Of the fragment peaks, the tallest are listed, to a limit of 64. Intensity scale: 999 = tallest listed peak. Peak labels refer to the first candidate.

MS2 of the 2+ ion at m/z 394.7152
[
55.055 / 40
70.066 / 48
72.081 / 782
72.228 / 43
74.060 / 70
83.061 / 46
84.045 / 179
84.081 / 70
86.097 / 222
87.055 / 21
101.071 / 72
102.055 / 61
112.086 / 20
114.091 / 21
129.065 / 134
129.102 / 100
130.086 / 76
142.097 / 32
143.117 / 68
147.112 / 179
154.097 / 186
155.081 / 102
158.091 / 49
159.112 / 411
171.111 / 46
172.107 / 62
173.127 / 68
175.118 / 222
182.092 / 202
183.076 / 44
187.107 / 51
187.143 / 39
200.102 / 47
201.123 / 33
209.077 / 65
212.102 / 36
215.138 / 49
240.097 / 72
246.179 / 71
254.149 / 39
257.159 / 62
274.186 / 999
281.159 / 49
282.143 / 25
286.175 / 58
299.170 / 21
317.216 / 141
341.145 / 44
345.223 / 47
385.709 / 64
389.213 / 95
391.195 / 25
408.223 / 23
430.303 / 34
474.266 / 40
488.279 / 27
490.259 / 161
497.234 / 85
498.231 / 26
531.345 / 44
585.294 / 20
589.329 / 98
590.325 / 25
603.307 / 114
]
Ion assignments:
175.118 → y1 +R
274.186 → y2 +V
389.213 → y3 +D
490.259 → y4 +T
589.329 → y5 +V
200.102 → b2 +QA
299.170 → b3 +V
158.091 → y1-NH3
257.159 → y2-NH3
182.092 → b2-H2O
183.076 → b2-NH3
281.159 → b3-H2O
282.143 → b3-NH3
497.234 → b5-H2O
101.071 → a1
172.107 → a2
385.709 → p-H2O++
143.117 → internal AV-CO
171.111 → internal AV
173.127 → internal VT-CO
201.123 → internal VT
72.081 → immonium V
74.060 → immonium T
84.045 → immonium Q-NH3
112.086 → immonium R-NH3
Proposed sequence: QAVTDVR [0.99]
Modified residues: none; Theoretical neutral mass: 787.4188 Da; Explained intensity: 56%; Backbone bonds with an ion: 5 of 6; Organism: Nitrospira moscoviensis; Neutral mass: 787.416 Da; Stretches of unproven order: Q1-A2

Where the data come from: Sample: Nitrospira moscoviensis. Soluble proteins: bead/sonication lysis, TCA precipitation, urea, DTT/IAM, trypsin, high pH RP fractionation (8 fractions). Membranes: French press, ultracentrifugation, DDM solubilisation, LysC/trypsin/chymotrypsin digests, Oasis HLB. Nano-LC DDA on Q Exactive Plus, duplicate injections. Sample details: run type: fraction series; strain: M-1; genome: NZ_CP011801.1; material: cells; medium: NOB mineral salts medium with nitrite; setting: membrane bioreactor, steady state; extract: soluble protein fraction, high pH reversed-phase fractionated; fraction: high pH fraction 1. Enzyme: trypsin.